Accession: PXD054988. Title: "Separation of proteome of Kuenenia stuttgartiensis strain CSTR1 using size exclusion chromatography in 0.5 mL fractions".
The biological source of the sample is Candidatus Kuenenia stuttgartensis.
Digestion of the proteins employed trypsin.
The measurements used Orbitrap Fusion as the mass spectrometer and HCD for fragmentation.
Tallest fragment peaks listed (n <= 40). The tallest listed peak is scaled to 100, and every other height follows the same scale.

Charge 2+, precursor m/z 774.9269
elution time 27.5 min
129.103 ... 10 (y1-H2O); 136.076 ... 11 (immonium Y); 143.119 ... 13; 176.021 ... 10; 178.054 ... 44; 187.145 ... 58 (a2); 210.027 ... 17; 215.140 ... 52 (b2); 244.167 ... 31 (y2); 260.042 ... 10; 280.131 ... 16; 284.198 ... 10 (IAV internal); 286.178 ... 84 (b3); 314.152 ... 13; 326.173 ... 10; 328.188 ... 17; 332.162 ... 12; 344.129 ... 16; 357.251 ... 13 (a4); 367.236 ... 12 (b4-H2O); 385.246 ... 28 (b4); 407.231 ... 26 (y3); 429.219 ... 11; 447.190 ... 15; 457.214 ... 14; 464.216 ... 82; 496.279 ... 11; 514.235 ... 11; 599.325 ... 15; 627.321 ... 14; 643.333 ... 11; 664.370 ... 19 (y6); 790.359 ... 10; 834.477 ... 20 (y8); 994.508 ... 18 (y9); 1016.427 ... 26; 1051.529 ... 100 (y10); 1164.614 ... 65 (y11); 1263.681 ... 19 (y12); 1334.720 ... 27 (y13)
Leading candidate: TIAVLGC[+57.0215]GLGTVYPK (prob. 0.99)
Mods: carbamidomethylation on C7
Molecular formula: C70H117N17O20S
Calculated mass: 1547.8382 Da
Mass error: +0.7 ppm
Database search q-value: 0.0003
Protein: DNA-processing protein A (dprA, Q1PVQ1)
Species: Kuenenia stuttgartiensis
Measured neutral mass: 1547.839 Da
Order not fixed by the main ion series: T1-I2, G8-L9, G10-V12, P14-K15